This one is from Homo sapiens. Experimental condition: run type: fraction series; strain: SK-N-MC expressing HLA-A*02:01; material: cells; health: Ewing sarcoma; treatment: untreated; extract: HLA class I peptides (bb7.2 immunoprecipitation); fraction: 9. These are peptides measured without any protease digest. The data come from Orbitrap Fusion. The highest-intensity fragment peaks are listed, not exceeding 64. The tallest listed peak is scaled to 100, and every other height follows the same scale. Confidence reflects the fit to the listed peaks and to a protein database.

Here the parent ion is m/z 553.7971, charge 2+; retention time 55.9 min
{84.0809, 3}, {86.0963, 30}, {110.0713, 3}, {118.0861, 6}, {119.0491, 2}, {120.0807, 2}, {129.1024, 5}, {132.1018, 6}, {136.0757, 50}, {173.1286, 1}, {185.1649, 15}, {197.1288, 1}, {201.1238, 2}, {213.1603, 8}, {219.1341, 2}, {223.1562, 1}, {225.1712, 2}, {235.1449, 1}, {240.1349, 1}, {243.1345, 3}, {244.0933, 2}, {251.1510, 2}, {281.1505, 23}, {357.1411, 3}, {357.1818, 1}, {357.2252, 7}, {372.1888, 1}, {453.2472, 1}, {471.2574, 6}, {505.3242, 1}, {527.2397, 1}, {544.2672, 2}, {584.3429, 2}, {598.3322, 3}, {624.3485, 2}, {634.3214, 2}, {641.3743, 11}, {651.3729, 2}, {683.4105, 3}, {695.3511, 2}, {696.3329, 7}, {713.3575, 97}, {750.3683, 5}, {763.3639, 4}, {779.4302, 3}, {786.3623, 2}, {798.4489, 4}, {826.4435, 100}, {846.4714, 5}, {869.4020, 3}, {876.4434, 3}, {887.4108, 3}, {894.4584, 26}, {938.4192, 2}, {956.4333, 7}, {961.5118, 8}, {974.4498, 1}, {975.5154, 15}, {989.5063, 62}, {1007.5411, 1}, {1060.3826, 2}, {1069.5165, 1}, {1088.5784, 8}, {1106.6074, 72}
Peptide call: RLSPGSDIYV [near certain, 99%]
PTMs: none
Share of listed intensity explained: 62%
From protein: Signal-induced proliferation-associated 1-like protein 1 (SIPA1L1, O43166)
Residues: 1125-1134
Species: Homo sapiens
Explained peaks:
mz,ion
118.0861,y1 +V
281.1505,y2 +Y
750.3683,y7
357.2252,b3 +RLS
598.3322,b6 +PGS
713.3575,b7 +D
357.1818,b7 2+
826.4435,b8 +I
989.5063,b9 +Y
695.3511,b7-H2O
696.3329,b7-NH3
798.4489,a8
961.5118,a9
173.1286,internal-LS-CO
201.1238,internal-LS
357.1411,internal-PGSD
86.0963,L/I immonium
136.0757,Y immonium